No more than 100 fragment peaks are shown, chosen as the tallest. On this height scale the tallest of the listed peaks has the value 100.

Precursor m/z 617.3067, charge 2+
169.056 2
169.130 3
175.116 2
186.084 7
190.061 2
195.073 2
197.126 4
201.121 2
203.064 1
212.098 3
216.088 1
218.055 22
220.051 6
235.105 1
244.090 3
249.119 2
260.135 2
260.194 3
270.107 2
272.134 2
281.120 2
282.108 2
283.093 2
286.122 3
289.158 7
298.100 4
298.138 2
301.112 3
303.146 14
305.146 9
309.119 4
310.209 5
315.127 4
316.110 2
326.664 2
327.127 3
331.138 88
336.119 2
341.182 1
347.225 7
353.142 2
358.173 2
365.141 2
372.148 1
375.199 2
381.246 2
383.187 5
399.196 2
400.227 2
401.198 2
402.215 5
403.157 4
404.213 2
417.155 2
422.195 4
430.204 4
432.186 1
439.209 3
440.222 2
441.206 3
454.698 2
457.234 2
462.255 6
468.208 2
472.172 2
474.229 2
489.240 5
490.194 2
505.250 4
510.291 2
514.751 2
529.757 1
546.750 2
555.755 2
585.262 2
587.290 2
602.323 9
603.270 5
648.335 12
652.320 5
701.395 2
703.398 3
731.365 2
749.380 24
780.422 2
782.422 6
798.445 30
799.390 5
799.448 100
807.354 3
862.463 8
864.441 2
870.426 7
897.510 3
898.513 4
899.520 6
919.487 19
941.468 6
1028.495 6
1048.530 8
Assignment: ANEGLTWN(deam)SLK [0.99]
Mods: deamidation on N8; Formula: C54H84N14O19; Calculated mass: 1232.6037 Da; Error: -3.9 ppm; Order taken from the database: A1-N2, L10-K11
Marked peaks: {"186.084": "b(2)", "260.194": "y(2)", "298.100": "b(3)-NH3", "315.127": "b(3)", "347.225": "y(3)", "372.148": "b(4)", "375.199": "y(6)++", "462.255": "y(4)", "468.208": "b(5)-NH3", "648.335": "y(5)", "731.365": "y(6)-H2O", "749.380": "y(6)", "862.463": "y(7)", "919.487": "y(8)", "1048.530": "y(9)"}

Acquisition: The digest was prepared with trypsin. Measured on impact II.